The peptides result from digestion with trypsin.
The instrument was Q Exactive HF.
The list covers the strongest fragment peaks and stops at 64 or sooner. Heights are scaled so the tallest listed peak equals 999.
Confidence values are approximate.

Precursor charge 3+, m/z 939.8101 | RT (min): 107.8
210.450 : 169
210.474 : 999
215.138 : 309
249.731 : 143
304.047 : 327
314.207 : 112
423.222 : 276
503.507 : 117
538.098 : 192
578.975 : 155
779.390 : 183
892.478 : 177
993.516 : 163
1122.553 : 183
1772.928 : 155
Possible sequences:
1. TLQMLRENLEEEAIIM(ox)KDVPDWK, 40%
2. TLQM(ox)LRENLEEEAIIMKDVPDWK, 15%
The peaks do not settle the modification site.
Precursor neutral mass: 2816.408 Da
Ion assignments (first sequence):
215.138  b_2+
779.390  b_13++
892.478  b_15++